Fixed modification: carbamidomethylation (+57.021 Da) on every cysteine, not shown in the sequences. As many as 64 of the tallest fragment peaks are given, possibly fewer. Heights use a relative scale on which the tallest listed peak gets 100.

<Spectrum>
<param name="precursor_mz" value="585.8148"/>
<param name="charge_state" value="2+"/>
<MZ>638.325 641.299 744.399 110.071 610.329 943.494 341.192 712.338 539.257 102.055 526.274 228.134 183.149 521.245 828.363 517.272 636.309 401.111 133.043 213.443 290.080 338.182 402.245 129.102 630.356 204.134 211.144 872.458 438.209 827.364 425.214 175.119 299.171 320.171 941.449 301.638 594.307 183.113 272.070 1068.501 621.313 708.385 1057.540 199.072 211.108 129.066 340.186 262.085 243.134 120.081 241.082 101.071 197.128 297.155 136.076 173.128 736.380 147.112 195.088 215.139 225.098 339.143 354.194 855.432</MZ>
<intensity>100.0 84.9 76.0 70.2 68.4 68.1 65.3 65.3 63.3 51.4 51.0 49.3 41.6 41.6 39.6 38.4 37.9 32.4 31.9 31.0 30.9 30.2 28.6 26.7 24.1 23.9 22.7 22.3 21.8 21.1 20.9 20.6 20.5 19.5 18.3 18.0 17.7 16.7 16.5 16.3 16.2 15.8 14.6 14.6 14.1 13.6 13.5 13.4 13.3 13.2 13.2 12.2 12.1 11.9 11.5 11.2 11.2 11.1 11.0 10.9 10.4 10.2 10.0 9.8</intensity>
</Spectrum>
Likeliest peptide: LNAQNIDLNR (confidence 0.99)
Theoretical neutral mass: 1169.6153 Da; Mass error: -0.2 ppm; Explained intensity: 22%; Bond coverage: 8 of 9; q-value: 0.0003; From protein: Carboxypeptidase Z (cpz.S, A0A1L8HKR1); Position in protein: 315-324; Species: Xenopus laevis; Residues the ladder does not order: L8-N9
Peak annotations: 744.399 is y6+ | 943.494 is y8+ | 228.134 is b2+ | 517.272 is y4+ | 402.245 is y3+ | 630.356 is y5+ | 872.458 is y7+ | 175.119 is y1+ | 299.171 is b3+ | 1057.540 is y9+ | 211.108 is b2-NH3+ | 101.071 is immonium Q | 855.432 is y7-NH3+

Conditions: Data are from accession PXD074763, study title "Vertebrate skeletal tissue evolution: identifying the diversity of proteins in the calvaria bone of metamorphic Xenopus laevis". Sample: Xenopus laevis. The study characterises the protein composition of calvaria (frontoparietal) bone from metamorphic Xenopus laevis tadpoles, to compare variation between sister proteins produced by gene duplication. Bone matrix proteins were extracted sequentially with guanidine (E1) and then EDTA (E2) and analysed by shotgun proteomics. Conditions of this sample: material: calvaria bone (frontoparietal); time: stage NF60 (metamorphic tadpole). Protease used: trypsin. Measured on Q Exactive HF-X. The software merged each recognised isotope cluster into one peak at charge 1.